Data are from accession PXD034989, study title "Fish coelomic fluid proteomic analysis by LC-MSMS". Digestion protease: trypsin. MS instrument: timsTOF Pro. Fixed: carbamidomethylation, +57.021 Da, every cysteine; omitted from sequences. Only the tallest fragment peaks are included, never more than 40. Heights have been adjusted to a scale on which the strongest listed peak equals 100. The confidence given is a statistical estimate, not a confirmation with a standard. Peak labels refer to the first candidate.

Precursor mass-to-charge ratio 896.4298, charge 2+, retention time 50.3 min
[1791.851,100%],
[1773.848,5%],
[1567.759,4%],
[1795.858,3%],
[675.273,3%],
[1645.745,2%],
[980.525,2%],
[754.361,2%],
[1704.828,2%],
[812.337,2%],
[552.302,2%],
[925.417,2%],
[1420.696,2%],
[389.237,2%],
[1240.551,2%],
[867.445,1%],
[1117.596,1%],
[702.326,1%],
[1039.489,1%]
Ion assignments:
y3: 389.237
y4: 552.302
y6: 754.361
y7: 867.445
y8: 980.525
y9: 1117.596
y12: 1420.696
y13: 1567.759
y14: 1704.828
b6: 675.273
b7: 812.337
b8: 925.417
b11: 1240.551
b12++: 702.326
b14: 1645.745
parent: 1791.851
Potential peptides:
  SHFSSEHLLSDYLEK: 99%
Modifications: none; Formula: C80H118N20O27; Calculated mass: 1790.8475 Da; Error: -1.4 ppm; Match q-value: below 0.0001; Order taken from the database: S4-E6, S10-D11, L13-E14